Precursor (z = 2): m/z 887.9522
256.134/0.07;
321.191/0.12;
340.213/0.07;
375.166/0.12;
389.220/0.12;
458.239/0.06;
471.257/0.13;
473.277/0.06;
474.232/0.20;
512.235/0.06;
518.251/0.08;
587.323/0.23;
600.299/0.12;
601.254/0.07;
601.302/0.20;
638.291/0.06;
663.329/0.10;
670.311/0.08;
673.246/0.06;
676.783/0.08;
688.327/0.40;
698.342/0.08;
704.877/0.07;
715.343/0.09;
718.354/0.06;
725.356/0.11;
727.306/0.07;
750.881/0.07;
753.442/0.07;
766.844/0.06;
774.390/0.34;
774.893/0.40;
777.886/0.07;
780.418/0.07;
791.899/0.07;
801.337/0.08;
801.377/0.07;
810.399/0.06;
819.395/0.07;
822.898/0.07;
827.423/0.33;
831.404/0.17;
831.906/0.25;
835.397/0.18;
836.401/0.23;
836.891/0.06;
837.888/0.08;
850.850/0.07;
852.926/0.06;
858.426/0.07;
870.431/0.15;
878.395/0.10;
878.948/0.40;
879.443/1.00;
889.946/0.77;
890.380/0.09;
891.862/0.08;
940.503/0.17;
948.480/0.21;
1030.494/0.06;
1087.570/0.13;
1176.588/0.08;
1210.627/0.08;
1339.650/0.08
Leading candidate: LNKDENLLFSQYYK
Match confidence: 99%
Lower-ranked matches: -
Modifications: none
Calculated monoisotopic mass: 1773.8938 Da
Explained intensity: 50%
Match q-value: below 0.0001
Residues the ladder does not order: K3-D4, N6-L7, Q11-K14
Ion assignments: 879.443 precursor-NH3^2; 688.327 y5; 774.893 y12^2 M+1; 878.948 precursor-H2O^2; 774.390 y12^2; 827.423 b7; 831.906 y13^2 M+1; 948.480 y7; 601.302 y4; 835.397 y6; 831.404 y13^2; 940.503 b8; 471.257 b4; 1087.570 b9; 600.299 b5; 670.311 y5-H2O; 822.898 y13-NH3^2; 810.399 b7-NH3

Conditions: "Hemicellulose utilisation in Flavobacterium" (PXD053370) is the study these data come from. Source organism: Flavobacterium sp. F52. Sample details: strain: DSM2064 (UW101); material: whole cells; medium: minimal A medium with xyloglucan. The protease used was trypsin. Acquisition instrument: Orbitrap Fusion.